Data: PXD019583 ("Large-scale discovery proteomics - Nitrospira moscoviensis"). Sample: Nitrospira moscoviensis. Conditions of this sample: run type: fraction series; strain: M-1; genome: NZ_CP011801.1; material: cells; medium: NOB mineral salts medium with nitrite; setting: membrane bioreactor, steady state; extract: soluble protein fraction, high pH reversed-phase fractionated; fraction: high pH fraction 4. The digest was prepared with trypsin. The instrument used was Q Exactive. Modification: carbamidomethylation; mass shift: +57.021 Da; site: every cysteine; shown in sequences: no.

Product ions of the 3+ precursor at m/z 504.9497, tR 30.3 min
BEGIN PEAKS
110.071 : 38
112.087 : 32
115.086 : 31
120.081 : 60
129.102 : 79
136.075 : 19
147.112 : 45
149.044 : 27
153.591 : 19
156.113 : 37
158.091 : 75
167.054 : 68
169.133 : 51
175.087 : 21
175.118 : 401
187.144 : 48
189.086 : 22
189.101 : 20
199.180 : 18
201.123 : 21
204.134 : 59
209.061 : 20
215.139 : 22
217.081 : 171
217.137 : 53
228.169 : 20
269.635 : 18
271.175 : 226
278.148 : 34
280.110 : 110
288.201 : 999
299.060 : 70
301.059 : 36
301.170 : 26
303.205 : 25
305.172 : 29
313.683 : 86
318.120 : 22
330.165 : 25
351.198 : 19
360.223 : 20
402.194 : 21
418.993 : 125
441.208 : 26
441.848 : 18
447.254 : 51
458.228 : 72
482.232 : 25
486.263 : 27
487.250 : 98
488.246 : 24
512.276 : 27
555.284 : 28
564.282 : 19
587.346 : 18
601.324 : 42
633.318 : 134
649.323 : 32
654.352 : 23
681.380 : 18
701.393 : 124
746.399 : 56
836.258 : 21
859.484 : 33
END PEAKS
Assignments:
633.318  y7
129.102  y1-H2O
458.228  b4
204.134  y2
746.399  y8
447.254  y5
147.112  y1
278.148  b5^2+
859.484  y9
555.284  b5
441.208  b4-NH3
303.205  y3
654.352  b6
360.223  y4
269.635  b5-NH3^2+
Best candidate: TKNNPVLIGESGVGK
P(correct): 90%
Modified residues: none
Formula: C65H113N19O22
Mass error: -2.3 ppm
Backbone bonds with an ion: 10 of 14
Species: Nitrospira moscoviensis
Order taken from the database: T1-N4, G9-E10